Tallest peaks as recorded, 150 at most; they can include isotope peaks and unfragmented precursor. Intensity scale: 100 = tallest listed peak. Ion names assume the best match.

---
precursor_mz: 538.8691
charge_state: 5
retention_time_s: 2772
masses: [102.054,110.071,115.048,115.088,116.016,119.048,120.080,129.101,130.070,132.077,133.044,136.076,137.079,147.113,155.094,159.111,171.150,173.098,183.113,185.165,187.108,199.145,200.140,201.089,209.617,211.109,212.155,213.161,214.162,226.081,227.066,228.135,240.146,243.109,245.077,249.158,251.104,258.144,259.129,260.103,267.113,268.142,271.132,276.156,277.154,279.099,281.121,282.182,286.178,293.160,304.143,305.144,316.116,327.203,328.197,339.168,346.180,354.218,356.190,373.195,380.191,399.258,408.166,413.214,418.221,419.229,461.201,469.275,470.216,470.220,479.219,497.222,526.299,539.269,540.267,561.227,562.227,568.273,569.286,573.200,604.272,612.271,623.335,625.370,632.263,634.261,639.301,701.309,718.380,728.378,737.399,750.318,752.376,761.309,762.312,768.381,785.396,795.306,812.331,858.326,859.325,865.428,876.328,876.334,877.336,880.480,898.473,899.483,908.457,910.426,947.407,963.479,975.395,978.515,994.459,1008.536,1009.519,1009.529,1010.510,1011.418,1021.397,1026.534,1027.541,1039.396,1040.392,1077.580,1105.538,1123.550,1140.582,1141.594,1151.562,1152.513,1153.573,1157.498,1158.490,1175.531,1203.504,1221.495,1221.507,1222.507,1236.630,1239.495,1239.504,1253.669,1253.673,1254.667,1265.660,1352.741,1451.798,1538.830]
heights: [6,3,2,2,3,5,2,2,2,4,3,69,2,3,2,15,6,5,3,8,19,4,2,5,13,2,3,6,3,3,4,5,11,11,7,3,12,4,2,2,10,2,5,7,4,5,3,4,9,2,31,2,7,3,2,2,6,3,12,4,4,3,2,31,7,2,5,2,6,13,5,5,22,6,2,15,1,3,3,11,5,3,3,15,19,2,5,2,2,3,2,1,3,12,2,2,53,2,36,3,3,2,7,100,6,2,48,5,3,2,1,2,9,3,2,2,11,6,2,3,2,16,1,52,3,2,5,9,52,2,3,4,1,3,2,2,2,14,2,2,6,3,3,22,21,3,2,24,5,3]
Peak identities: 147.11 [y1 +K] | 276.16 [y2 +E] | 413.21 [y3 +H] | 526.30 [y4 +L] | 625.37 [y5 +V] | 785.40 [y6 +C(+57.02)] | 898.47 [y7 +L] | 1026.53 [y8 +Q] | 1140.58 [y9 +N] | 1253.67 [y10 +L] | 1352.74 [y11 +V] | 1451.80 [y12 +V] | 1538.83 [y13 +S] | 304.14 [b2 +RM(+15.99)] | 561.23 [b4 +PC(+57.02)] | 281.12 [b4^2] | 632.26 [b5 +A] | 761.31 [b6 +E] | 876.33 [b7 +D] | 1039.40 [b8 +Y] | 1239.50 [b10 +LS] | 129.10 [y1-18] | 258.14 [y2-18] | 259.13 [y2-17] | 130.07 [y2-17^2] | 768.38 [y6-17] | 880.48 [y7-18] | 1008.54 [y8-18] | 1009.52 [y8-17] | 1123.55 [y9-17] | 1236.63 [y10-17] | 240.15 [b2-64] | 812.33 [b7-64] | 858.33 [b7-18] | 975.40 [b8-64] | 1021.40 [b8-18] | 1221.50 [b10-18] | 373.20 [a3] | 604.27 [a5] | 159.11 [internal SV-28] | 171.15 [internal VV-28] | 185.17 [internal VL-28] | 187.11 [internal SV] | 199.15 [internal VV] | 200.14 [internal LN-28] | 201.09 [internal AE] | 213.16 [internal VL] | 227.07 [internal ED-18] | 228.14 [internal LN] | 243.11 [internal NQ] | 245.08 [internal ED] | 249.16 [internal YL-28] | 251.10 [internal DY-28] | 277.15 [internal YL] | 279.10 [internal DY] | 286.18 [internal SVV] | 316.12 [internal AED] | 327.20 [internal VLN] | 356.19 [internal LNQ] | 380.19 [internal LHE] | 399.26 [internal LSVV] | 469.28 [internal LNQL] | 573.20 [internal PC(+57.02)AED] | 102.05 [immonium E] | 110.07 [immonium H] | 133.04 [immonium C(cam)] | 136.08 [immonium Y] | 137.08 [immonium Y+i] | 305.14 [b2+i] | 562.23 [b4+i] | 762.31 [b6+i] | 859.33 [b7-18+i] | 877.34 [b7+i] | 899.48 [y7+i] | 1027.54 [y8+i] | 1040.39 [b8+i] | 1141.59 [y9+i] | 1222.51 [b10-18+i] | 1254.67 [y10+i]
Candidate: RM(+15.99)PC(+57.02)AEDYLSVVLNQLC(+57.02)VLHEK, probability 0.99
PTMs: oxidation on M2, carbamidomethylation on C4 and carbamidomethylation on C17 | Monoisotopic mass: 2689.3026 Da | Precursor error: +2.4 ppm | Intensity explained: 78% | Species: Homo sapiens | Observed mass: 2689.309 Da

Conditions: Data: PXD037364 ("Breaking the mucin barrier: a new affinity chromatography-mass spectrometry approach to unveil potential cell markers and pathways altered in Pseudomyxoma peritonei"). Organisms in this study: Homo sapiens and Trypanosoma cruzi cruzi. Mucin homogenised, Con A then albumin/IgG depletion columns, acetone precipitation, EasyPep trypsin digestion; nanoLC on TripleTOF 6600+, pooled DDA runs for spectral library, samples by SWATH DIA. Proteins were subjected to digestion with trypsin. Acquisition was done on TripleTOF 6600.